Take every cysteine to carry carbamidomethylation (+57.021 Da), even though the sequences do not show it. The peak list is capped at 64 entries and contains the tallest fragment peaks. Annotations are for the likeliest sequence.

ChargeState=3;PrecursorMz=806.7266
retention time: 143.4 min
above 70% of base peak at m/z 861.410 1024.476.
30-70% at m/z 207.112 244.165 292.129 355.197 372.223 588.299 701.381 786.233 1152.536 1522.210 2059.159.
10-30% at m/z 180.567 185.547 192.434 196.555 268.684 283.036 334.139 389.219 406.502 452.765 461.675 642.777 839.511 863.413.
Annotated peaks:
a2	207.112
y2	244.165
b3	292.129
internal-FGE	334.139
y3-17	355.197
y3	372.223
y5	588.299
y6	701.381
y7	861.410
y8	1024.476
y9	1152.536
Candidates, best first: {"AYGAGLLSSFGELQYCLTDQPK": "fairly high, 90%"}
Chemical formula: C108H164N26O35S
Monoisotopic mass: 2417.1573 Da
Share of listed intensity explained: 57%
Bonds covered: 8 of 21
Order not shown by the fragments: A1-G3, A4-L13, T18-D19, P21-K22

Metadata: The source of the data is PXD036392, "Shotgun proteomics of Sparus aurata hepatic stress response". Organism of origin: Sparus aurata. The sample: material: liver; trial: net handling; time: 45 days. Proteins were proteolysed with trypsin. Instrument used: Q Exactive.